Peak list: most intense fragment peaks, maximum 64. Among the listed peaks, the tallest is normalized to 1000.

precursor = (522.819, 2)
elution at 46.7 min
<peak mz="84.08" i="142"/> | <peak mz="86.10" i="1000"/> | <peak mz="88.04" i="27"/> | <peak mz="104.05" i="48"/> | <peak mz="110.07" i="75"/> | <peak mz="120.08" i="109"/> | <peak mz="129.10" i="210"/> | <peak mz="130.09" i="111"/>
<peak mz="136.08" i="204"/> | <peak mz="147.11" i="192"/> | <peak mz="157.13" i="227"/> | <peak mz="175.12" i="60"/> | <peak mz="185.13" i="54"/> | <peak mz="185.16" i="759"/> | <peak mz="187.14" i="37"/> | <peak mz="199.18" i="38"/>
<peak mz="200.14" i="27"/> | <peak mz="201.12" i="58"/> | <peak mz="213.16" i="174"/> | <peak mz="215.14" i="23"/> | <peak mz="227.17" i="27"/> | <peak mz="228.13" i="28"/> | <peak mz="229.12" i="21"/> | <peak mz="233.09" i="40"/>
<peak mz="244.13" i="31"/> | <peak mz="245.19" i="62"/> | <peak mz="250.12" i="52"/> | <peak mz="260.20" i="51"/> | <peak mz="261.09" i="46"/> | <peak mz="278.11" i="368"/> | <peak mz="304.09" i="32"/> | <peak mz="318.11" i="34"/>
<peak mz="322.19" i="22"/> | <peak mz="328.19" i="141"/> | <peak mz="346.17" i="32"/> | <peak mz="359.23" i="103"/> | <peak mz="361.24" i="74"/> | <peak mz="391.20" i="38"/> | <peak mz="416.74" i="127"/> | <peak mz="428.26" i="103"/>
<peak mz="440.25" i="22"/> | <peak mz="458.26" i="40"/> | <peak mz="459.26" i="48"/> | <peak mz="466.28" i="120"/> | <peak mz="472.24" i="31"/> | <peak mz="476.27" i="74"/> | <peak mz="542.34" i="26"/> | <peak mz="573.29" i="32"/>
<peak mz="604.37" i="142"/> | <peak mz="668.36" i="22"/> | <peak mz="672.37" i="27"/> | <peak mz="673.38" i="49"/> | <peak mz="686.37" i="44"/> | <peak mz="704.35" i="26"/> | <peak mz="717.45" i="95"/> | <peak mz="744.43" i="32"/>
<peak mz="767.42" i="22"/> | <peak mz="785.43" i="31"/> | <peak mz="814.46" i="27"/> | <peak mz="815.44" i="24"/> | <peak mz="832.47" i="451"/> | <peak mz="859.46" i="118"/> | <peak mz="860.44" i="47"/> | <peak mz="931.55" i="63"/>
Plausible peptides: {"LVDIKDTIK": "99%"}
Modified residues: none
Monoisotopic mass: 1043.6227 Da
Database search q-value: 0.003
Termini: one end was not made by the enzyme
Stretches of unproven order: none
Matched peaks: 84.08 (immonium K-NH3), 86.10 (immonium L/I), 88.04 (immonium D), 129.10 (y(1)-H2O), 130.09 (y(1)-NH3), 147.11 (y(1)), 185.16 (a(2)), 187.14 (int. TI-CO), 201.12 (int. DI-CO), 213.16 (b(2)), 215.14 (int. TI), 229.12 (int. DI), 244.13 (int. KD), 260.20 (y(2)), 328.19 (b(3)), 359.23 (y(6)(2+)), 361.24 (y(3)), 416.74 (y(7)(2+)), 458.26 (y(4)-H2O), 466.28 (y(8)(2+)), 472.24 (int. DIKD), 476.27 (y(4)), 604.37 (y(5)), 717.45 (y(6)), 767.42 (b(7)-H2O), 815.44 (y(7)-NH3), 832.47 (y(7)), 931.55 (y(8))

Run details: Sample species: Maribacter sp. MAR_2009_72. Experimental condition: strain: MAR_2009_72 (DSM 29384); material: cells; medium: HaHa_100V with 0.3 g/L casamino acids; treatment: galactose; dose: 2 g/L; time: harvest at OD600 0.25. Peptides were generated by digestion with trypsin. Spectra were acquired by HCD fragmentation; the instrument was Q Exactive HF.